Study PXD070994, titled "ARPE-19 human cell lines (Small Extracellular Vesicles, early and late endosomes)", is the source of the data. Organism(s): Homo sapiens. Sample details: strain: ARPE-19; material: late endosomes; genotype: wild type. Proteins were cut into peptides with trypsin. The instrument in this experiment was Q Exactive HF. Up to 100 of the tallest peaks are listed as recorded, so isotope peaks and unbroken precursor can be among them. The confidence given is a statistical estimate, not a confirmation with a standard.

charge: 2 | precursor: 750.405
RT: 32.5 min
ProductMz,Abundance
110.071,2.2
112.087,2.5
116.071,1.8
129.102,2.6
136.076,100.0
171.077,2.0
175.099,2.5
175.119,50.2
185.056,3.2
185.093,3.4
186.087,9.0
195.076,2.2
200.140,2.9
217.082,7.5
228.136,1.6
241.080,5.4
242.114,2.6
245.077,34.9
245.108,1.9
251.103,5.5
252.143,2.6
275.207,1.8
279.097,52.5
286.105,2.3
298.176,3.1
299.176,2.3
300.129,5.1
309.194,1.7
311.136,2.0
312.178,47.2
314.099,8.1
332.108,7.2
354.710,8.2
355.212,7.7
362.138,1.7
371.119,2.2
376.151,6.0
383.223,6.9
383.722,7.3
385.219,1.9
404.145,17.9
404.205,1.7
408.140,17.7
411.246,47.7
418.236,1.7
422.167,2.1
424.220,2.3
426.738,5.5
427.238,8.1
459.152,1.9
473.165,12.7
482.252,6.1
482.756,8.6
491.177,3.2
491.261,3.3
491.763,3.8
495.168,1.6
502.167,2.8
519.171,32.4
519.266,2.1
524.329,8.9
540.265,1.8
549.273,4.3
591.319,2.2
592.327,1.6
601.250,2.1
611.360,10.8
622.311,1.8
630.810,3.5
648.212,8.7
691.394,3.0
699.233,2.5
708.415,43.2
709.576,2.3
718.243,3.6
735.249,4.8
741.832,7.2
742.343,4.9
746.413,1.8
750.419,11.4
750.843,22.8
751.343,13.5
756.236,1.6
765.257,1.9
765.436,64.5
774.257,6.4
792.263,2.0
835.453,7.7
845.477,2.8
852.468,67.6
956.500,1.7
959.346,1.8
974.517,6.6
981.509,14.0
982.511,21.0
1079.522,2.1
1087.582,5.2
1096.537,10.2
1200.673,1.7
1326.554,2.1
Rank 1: NANLIEVNEEVKK, probability 90%
PTMs: none
Monoisotopic mass: 1498.7991 Da
Explained intensity: 4%
Bonds covered: 7 of 12
From protein: Vacuolar fusion protein CCZ1 homolog (CCZ1, P86791)
Residues: 457-469
Precursor neutral mass: 1498.795 Da
Stretches of unproven order: N1-A2, N8-V11
Annotated peaks: 129.102 (y1-H2O); 186.087 (b2); 275.207 (y2); 300.129 (b3); 746.413 (y6); 845.477 (y7); 956.500 (y8-H2O); 974.517 (y8); 1087.582 (y9); 1200.673 (y10)